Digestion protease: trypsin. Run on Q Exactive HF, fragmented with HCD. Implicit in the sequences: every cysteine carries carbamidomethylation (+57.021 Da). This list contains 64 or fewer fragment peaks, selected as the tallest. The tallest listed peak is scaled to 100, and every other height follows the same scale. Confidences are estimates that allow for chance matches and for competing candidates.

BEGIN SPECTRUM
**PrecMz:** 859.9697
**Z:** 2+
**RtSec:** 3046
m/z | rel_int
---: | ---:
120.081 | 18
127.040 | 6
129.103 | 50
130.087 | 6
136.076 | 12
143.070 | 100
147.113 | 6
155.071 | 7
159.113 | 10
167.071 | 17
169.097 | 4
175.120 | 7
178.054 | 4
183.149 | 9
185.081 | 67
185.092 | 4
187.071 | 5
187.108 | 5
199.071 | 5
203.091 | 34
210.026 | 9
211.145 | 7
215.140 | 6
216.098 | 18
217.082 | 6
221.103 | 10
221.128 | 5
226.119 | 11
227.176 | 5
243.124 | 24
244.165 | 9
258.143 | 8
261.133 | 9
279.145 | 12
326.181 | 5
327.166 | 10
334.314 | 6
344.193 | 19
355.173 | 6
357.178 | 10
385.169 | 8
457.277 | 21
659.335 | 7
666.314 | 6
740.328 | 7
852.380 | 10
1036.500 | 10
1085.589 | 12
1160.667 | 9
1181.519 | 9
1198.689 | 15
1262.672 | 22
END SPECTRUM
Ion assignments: 147.113 is y1; 852.380 is y7; 1036.500 is y9; 1262.672 is y11; 216.098 is b2; 344.193 is b3; 457.277 is b4; 129.103 is y1-H2O; 130.087 is y1-NH3; 659.335 is y6-CH4SO; 1085.589 is y10-CH4SO; 199.071 is b2-NH3; 326.181 is b3-H2O; 327.166 is b3-NH3
Possible peptides:
1. TNKIILALEAEQM(ox)TK | strong, 90%
Mods: oxidation on M13
Chemical formula: C74H131N19O25S
Monoisotopic mass: 1717.9284 Da
Error: -2.1 ppm
Intensity explained: 29%